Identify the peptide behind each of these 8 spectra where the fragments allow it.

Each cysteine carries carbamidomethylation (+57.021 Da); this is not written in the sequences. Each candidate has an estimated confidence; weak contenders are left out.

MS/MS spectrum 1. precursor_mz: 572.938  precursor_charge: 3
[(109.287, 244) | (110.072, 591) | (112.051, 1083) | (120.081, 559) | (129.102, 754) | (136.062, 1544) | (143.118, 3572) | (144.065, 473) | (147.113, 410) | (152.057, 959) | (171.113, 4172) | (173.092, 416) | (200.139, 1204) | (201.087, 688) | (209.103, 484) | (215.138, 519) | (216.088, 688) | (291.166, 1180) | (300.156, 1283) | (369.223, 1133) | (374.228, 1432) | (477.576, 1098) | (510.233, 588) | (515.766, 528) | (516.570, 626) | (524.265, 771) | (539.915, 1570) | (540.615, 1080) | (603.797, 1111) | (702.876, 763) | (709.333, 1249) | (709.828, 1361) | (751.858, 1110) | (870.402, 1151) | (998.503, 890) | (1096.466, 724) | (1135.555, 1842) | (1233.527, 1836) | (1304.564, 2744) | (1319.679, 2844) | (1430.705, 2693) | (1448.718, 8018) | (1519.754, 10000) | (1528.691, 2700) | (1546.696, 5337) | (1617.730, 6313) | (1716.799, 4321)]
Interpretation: VAEIAHKFS[+79.9663]FSEGSK
Estimated confidence: 70%
Lower-ranked matches: VAEIAHKFSFS[+79.9663]EGSK [25%]
Localization is not certain.
Measured neutral mass: 1715.792 Da
Matched peaks for the leading candidate:
| m/z | ion |
|---|---|
| 147.113 | y1+ |
| 291.166 | y3+ |
| 1096.466 | y9+ |
| 1233.527 | y10+ |
| 1304.564 | y11+ |
| 709.333 | y12++ |
| 1546.696 | y13+ |
| 1617.730 | y14+ |
| 539.915 | y14+++ |
| 171.113 | b2+ |
| 300.156 | b3+ |
| 129.102 | y1-H2O+ |
| 870.402 | y8-H3PO4+ |
| 998.503 | y9-H3PO4+ |
| 1135.555 | y10-H3PO4+ |
| 603.797 | y11-H3PO4++ |
| 1319.679 | y12-H3PO4+ |
| 1448.718 | y13-H3PO4+ |
| 1528.691 | y13-H2O+ |
| 1519.754 | y14-H3PO4+ |
| 143.118 | a2+ |
| 1716.799 | p+ |
| 173.092 | internal-AE-CO |
| 201.087 | internal-AE |
| 209.103 | internal-AH |
| 110.072 | H immonium |
| 120.081 | F immonium |

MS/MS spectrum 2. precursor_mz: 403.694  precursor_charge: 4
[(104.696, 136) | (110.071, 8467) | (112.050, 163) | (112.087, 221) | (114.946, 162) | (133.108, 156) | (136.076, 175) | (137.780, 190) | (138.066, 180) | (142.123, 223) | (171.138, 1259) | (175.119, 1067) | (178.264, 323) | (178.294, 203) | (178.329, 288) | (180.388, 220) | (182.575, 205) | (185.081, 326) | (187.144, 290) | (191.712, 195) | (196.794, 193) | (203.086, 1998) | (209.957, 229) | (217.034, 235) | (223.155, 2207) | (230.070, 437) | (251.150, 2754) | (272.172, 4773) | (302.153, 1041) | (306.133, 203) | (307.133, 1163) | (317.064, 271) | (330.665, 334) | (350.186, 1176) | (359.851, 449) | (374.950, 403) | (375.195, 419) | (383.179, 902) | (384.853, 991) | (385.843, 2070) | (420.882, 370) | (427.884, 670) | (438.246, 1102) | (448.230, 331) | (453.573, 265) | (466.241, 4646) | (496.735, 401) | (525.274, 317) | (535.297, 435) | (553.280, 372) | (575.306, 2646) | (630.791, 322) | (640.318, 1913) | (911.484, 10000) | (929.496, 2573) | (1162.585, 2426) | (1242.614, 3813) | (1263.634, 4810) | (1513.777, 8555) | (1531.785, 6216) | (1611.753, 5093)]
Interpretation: HLTGGHGYRPPS[+79.9663]PR
Estimated confidence: 99%
Molecular formula: C67H103N24O21P | Monoisotopic mass: 1610.7467 Da | Matched intensity: 57% | Measured neutral mass: 1610.747 Da
Matched peaks:
| m/z | ion |
|---|---|
| 175.119 | y1+ |
| 272.172 | y2+ |
| 630.791 | y11++ |
| 251.150 | b2+ |
| 466.241 | b5+ |
| 302.153 | b6++ |
| 330.665 | b7++ |
| 438.246 | y4-H3PO4+ |
| 535.297 | y5-H3PO4+ |
| 911.484 | y8-H3PO4+ |
| 1162.585 | y11-H3PO4+ |
| 1263.634 | y12-H3PO4+ |
| 448.230 | b5-H2O+ |
| 1242.614 | b12-H3PO4+ |
| 223.155 | a2+ |
| 1611.753 | p+ |
| 110.071 | H immonium |
| 112.087 | R-NH3 immonium |
| 136.076 | Y immonium |

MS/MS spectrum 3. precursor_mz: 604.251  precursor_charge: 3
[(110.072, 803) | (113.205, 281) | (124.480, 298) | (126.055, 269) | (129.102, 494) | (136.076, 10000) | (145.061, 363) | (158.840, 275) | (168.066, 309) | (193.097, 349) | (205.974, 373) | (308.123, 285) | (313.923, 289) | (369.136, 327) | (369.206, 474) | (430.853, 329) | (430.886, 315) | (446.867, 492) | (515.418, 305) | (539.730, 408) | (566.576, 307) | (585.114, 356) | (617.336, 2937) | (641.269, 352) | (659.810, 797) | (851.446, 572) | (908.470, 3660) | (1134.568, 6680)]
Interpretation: SGYSS[+79.9663]DPEGPHGGTLNR
Estimated confidence: 75%
Lower-ranked matches: SGYS[+79.9663]SDPEGPHGGTLNR [15%]
Localization is not certain.
Measured neutral mass: 1809.731 Da
Matched peaks for the leading candidate:
| m/z | ion |
|---|---|
| 617.336 | y6+ |
| 851.446 | y8+ |
| 908.470 | y9+ |
| 1134.568 | y11+ |
| 145.061 | b2+ |
| 308.123 | b3+ |
| 659.810 | y13-H3PO4++ |
| 110.072 | H immonium |
| 136.076 | Y immonium |

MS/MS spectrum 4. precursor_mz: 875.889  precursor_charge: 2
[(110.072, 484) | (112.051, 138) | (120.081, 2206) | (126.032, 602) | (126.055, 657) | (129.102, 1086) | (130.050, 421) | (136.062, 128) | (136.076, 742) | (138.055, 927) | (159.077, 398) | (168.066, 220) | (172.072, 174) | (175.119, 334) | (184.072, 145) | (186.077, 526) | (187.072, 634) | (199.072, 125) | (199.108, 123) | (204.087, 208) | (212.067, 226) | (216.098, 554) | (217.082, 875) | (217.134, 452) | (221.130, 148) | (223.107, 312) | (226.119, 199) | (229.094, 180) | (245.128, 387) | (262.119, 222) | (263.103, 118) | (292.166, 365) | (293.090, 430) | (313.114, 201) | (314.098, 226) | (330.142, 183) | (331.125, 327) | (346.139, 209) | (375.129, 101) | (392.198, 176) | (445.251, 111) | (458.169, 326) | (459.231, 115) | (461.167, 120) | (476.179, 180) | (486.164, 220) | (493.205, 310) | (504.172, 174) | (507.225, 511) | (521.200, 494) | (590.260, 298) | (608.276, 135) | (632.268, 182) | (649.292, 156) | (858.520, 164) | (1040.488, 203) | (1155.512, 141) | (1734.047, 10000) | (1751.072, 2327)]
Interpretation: GEGNYKPFFDTFNNT
Estimated confidence: 90%
Molecular formula: C80H107N19O26 | Monoisotopic mass: 1749.7635 Da | Matched intensity: 26% | Measured neutral mass: 1749.763 Da
Matched peaks:
| m/z | ion |
|---|---|
| 187.072 | b2+ |
| 521.200 | b5+ |
| 649.292 | b6+ |
| 1040.488 | b9+ |
| 1155.512 | b10+ |
| 217.082 | y2-NH3+ |
| 330.142 | y3-H2O+ |
| 331.125 | y3-NH3+ |
| 504.172 | b5-NH3+ |
| 632.268 | b6-NH3+ |
| 159.077 | a2+ |
| 216.098 | a3+ |
| 493.205 | a5+ |
| 392.198 | internal-PFF |
| 507.225 | internal-PFFD |
| 608.276 | internal-PFFDT |
| 120.081 | F immonium |
| 136.076 | Y immonium |

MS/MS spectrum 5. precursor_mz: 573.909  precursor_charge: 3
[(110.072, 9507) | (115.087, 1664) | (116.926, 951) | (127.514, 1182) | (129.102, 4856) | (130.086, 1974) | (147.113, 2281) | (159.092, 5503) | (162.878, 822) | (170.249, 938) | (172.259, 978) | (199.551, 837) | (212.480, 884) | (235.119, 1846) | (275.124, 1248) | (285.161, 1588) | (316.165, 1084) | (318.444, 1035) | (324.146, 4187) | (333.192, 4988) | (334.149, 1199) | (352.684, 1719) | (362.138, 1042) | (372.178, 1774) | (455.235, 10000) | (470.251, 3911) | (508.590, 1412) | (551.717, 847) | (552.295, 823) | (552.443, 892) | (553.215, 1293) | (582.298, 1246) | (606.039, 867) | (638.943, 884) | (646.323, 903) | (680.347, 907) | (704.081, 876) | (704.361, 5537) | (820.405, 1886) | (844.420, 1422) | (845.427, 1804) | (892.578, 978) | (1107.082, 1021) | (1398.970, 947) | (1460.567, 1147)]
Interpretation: SQRT[+79.9663]PQGT[+79.9663]PHHWK
Estimated confidence: 65%
Lower-ranked matches: S[+79.9663]QRTPQGT[+79.9663]PHHWK [30%]
Localization is not certain.
Measured neutral mass: 1718.705 Da
Matched peaks for the leading candidate:
| m/z | ion |
|---|---|
| 147.113 | y1+ |
| 333.192 | y2+ |
| 470.251 | y3+ |
| 704.361 | y5+ |
| 352.684 | y5++ |
| 553.215 | b4+ |
| 129.102 | y1-H2O+ |
| 130.086 | y1-NH3+ |
| 316.165 | y2-NH3+ |
| 844.420 | y7-H3PO4+ |
| 455.235 | b4-H3PO4+ |
| 552.295 | b5-H3PO4+ |
| 680.347 | b6-H3PO4+ |
| 235.119 | internal-PH |
| 275.124 | internal-HH |
| 324.146 | internal-HW |
| 372.178 | internal-PHH |
| 110.072 | H immonium |
| 159.092 | W immonium |

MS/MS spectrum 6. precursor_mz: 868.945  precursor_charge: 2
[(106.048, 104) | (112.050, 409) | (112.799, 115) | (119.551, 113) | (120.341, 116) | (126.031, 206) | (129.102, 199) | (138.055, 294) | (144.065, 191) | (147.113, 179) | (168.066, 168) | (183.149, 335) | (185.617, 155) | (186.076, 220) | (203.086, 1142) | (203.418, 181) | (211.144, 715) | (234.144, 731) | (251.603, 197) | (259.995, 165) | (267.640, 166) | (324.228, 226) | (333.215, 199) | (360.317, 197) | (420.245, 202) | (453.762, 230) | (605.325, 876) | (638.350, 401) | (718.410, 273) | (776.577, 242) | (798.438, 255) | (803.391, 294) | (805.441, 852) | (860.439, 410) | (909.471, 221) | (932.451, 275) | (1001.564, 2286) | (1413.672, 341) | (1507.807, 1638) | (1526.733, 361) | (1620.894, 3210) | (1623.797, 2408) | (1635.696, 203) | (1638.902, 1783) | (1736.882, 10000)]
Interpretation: IPLSGTS[+79.9663]PVSLGQSVSK
Estimated confidence: 65%
Lower-ranked matches: IPLSGT[+79.9663]SPVSLGQSVSK [15%]; IPLS[+79.9663]GTSPVSLGQSVSK [15%]
Localization is not certain.
Measured neutral mass: 1735.875 Da
Matched peaks for the leading candidate:
| m/z | ion |
|---|---|
| 147.113 | y1+ |
| 234.144 | y2+ |
| 333.215 | y3+ |
| 420.245 | y4+ |
| 605.325 | y6+ |
| 718.410 | y7+ |
| 805.441 | y8+ |
| 1001.564 | y10+ |
| 1413.672 | y14+ |
| 1526.733 | y15+ |
| 1623.797 | y16+ |
| 211.144 | b2+ |
| 324.228 | b3+ |
| 932.451 | b9+ |
| 129.102 | y1-H2O+ |
| 803.391 | y16-H2O++ |
| 638.350 | b7-H3PO4+ |
| 183.149 | a2+ |
| 860.439 | p-NH3++ |
| 1736.882 | p+ |

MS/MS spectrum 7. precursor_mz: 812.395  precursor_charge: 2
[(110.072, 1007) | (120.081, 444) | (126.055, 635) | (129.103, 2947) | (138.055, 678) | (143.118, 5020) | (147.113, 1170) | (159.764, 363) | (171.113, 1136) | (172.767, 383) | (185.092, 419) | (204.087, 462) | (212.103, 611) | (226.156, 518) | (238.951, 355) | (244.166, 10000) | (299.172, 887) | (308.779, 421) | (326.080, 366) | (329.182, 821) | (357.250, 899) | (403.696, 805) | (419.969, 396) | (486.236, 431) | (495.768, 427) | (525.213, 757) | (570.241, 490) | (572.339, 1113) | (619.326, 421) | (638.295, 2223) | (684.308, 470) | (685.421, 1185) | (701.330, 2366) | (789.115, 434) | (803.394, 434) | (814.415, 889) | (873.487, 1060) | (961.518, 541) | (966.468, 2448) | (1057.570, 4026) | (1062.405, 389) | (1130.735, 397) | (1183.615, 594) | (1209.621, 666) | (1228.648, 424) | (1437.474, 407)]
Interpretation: GIQTS[+79.9663]PSGMITNIPK
Estimated confidence: 75%
Lower-ranked matches: GIQT[+79.9663]SPSGMITNIPK [25%]
Localization is not certain.
Measured neutral mass: 1622.775 Da
Matched peaks for the leading candidate:
| m/z | ion |
|---|---|
| 147.113 | y1+ |
| 244.166 | y2+ |
| 357.250 | y3+ |
| 572.339 | y5+ |
| 685.421 | y6+ |
| 873.487 | y8+ |
| 1057.570 | y10+ |
| 171.113 | b2+ |
| 299.172 | b3+ |
| 129.103 | y1-H2O+ |
| 226.156 | y2-H2O+ |
| 143.118 | a2+ |
| 803.394 | p-H2O++ |
| 185.092 | internal-PS |
| 329.182 | internal-ITN |
| 486.236 | internal-PSGMI |

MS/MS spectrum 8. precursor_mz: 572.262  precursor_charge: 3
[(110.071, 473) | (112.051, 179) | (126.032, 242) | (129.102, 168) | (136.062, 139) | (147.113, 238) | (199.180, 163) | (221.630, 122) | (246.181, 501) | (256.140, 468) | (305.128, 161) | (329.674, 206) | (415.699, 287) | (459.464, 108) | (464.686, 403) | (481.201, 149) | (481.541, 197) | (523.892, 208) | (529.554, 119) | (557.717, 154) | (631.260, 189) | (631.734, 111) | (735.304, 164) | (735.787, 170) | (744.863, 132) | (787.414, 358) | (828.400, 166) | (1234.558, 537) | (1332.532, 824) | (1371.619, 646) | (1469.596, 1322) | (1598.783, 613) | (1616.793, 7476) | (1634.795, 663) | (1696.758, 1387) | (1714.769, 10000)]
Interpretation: RRES[+79.9663]FGDGEFAHVK
Estimated confidence: 99%
Molecular formula: C71H108N23O25P | Monoisotopic mass: 1713.7624 Da | Matched intensity: 58% | Measured neutral mass: 1713.764 Da
Matched peaks:
| m/z | ion |
|---|---|
| 147.113 | y1+ |
| 246.181 | y2+ |
| 787.414 | y7+ |
| 221.630 | b3++ |
| 305.128 | b4++ |
| 464.686 | b7++ |
| 557.717 | b9++ |
| 631.260 | b10++ |
| 1332.532 | b11+ |
| 1469.596 | b12+ |
| 735.304 | b12++ |
| 129.102 | y1-H2O+ |
| 256.140 | b4-H3PO4++ |
| 329.674 | b5-H3PO4++ |
| 415.699 | b7-H3PO4++ |
| 1234.558 | b11-H3PO4+ |
| 1371.619 | b12-H3PO4+ |
| 1714.769 | p+ |
| 110.071 | H immonium |

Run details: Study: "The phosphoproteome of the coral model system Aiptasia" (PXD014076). Sample species: Exaiptasia diaphana. Enzyme: trypsin. Processing: isotope clusters collapsed and converted to charge 1; other peaks left as measured.